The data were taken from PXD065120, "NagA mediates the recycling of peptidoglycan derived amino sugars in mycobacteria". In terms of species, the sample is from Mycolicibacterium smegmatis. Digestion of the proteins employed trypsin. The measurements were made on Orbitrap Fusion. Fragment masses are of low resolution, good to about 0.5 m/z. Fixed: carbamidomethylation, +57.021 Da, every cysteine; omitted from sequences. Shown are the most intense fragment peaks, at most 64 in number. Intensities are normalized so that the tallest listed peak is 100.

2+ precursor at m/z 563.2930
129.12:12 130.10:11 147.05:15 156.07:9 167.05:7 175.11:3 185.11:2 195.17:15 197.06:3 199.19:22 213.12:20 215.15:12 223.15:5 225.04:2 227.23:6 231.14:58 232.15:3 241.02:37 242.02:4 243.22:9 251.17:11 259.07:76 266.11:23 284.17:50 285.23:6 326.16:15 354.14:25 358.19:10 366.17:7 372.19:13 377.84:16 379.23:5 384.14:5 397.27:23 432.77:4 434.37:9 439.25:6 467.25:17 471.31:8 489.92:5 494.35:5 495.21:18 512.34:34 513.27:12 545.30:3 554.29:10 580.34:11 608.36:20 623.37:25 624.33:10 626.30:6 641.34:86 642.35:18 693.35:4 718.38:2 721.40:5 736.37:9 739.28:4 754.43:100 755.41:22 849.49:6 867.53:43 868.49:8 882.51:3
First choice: EEIIEDLHK (confidence 99%)
Modified residues: none
Calculated monoisotopic mass: 1124.5714 Da
Error: +0.1 ppm
Intensity explained: 72%
Protein's organism: Mycolicibacterium smegmatis
Peak annotations:
129.12 12 y1-H2O
130.10 11 ?
147.05 15 y1
156.07 9 ?
167.05 7 ?
175.11 3 ?
185.11 2 ?
195.17 15 ?
197.06 3 ?
199.19 22 ?
213.12 20 ?
215.15 12 ?
223.15 5 ?
225.04 2 ?
227.23 6 ?
231.14 58 a2
232.15 3 ?
241.02 37 b2-H2O
242.02 4 ?
243.22 9 ?
251.17 11 ?
259.07 76 b2
266.11 23 y2-H2O
284.17 50 y2
285.23 6 ?
326.16 15 ?
354.14 25 b3-H2O
358.19 10 ?
366.17 7 ?
372.19 13 b3
377.84 16 y6^2
379.23 5 y3-H2O
384.14 5 ?
397.27 23 y3
432.77 4 ?
434.37 9 y7^2
439.25 6 ?
467.25 17 b4-H2O
471.31 8 ?
489.92 5 ?
494.35 5 y4-H2O
495.21 18 ?
512.34 34 y4
513.27 12 y4+i
545.30 3 ?
554.29 10 precursor-H2O^2
580.34 11 ?
608.36 20 ?
623.37 25 y5-H2O
624.33 10 ?
626.30 6 ?
641.34 86 y5
642.35 18 y5+i
693.35 4 ?
718.38 2 ?
721.40 5 ?
736.37 9 y6-H2O
739.28 4 ?
754.43 100 y6
755.41 22 y6+i
849.49 6 y7-H2O
867.53 43 y7
868.49 8 y7+i
882.51 3 ?